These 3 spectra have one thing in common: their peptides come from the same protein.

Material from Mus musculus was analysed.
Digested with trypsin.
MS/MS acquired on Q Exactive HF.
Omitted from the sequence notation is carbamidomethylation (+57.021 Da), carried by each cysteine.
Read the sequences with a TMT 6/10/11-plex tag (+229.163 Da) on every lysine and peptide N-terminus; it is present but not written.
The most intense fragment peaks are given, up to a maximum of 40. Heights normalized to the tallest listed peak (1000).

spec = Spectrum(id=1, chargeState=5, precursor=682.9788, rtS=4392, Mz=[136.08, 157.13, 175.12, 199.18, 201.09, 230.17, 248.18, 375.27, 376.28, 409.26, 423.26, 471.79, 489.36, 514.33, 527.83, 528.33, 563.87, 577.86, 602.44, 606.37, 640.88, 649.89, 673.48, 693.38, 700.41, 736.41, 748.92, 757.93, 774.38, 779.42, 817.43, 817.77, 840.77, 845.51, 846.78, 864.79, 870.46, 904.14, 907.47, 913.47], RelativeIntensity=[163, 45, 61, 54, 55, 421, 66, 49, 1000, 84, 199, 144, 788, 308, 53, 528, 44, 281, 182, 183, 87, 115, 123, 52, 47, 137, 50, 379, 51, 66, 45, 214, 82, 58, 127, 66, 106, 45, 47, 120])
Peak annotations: 376.28 [y1+ +K], 489.36 [y2+ +L], 602.44 [y3+ +L], 673.48 [y4+ +A], 845.51 [b3+ +EKE], 423.26 [b3++], 471.79 [b4++ +P], 528.33 [b5++ +I], 577.86 [b6++ +V], 606.37 [b7++ +G], 649.89 [b8++ +S], 700.41 [b9++ +T], 757.93 [b10++ +D], 736.41 [b14+++], 779.42 [b15+++ +E], 817.77 [b16+++ +D], 846.78 [b17+++ +S], 870.46 [b18+++ +A], 913.47 [b19+++ +E], 640.88 [b8-H2O++], 748.92 [b10-H2O++], 201.09 [AE internal], 693.38 [DYGK internal], 136.08 [immonium Y], 230.17 [intact tag]
First choice: EKEPIVGSTDYGKDEDSAEALLK (confidence 99%)

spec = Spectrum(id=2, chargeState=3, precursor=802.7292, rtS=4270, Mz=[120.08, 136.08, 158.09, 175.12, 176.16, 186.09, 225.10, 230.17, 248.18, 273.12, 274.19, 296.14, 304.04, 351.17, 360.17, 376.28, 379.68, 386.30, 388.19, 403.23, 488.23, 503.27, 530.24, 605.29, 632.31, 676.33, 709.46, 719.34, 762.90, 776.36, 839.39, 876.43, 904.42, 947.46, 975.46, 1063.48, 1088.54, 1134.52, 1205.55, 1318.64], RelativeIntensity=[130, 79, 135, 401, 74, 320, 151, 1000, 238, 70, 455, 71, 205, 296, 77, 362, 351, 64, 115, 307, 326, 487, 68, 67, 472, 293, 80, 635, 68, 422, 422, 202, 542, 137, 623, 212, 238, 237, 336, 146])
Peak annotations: 175.12 [y1+ +R], 274.19 [y2+ +V], 403.23 [y3+ +E], 605.29 [y5+ +SD], 676.33 [y6+ +A], 839.39 [y7+ +Y], 1063.48 [y9+ +SH], 1134.52 [y10+ +A], 1205.55 [y11+ +A], 1318.64 [y12+ +L], 503.27 [b3+ +SAD], 632.31 [b4+ +E], 719.34 [b5+ +S], 776.36 [b6+ +G], 904.42 [b7+ +Q], 975.46 [b8+ +A], 1088.54 [b9+ +L], 158.09 [y1-NH3+], 876.43 [a7+], 947.46 [a8+], 186.09 [GQ internal], 225.10 [SH internal], 273.12 [SGQ internal], 296.14 [ASH internal], 136.08 [immonium Y], 230.17 [intact tag]
First choice: SADESGQALLAASHYASDEVR (confidence 99%)

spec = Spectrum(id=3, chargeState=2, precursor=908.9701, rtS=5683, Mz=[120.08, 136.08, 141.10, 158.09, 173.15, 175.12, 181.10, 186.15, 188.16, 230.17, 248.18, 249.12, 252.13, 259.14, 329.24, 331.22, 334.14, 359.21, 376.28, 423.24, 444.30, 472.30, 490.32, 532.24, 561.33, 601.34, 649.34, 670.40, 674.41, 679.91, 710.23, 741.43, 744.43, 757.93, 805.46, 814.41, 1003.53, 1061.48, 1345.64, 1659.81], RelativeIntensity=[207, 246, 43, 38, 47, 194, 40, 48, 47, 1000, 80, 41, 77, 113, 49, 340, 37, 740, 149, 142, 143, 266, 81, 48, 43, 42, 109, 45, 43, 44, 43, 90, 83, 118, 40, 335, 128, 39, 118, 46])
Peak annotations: 175.12 [y1+ +R], 423.24 [y3+ +FT], 814.41 [y6+ +YVE], 1345.64 [y11+], 359.21 [b1+ +E], 472.30 [b2+ +L], 670.40 [b4+ +PT], 741.43 [b5+ +A], 1003.53 [b7+ +FD], 158.09 [y1-NH3+], 259.14 [y2-NH3+], 331.22 [a1+], 444.30 [a2+], 249.12 [FT internal], 334.14 [AFD internal], 532.24 [PTAFD internal], 120.08 [immonium F], 136.08 [immonium Y], 230.17 [intact tag]
First choice: ELPTAFDYVEFTR (confidence 99%)

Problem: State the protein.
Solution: Spectrin alpha chain, non-erythrocytic 1 (Sptan1, P16546).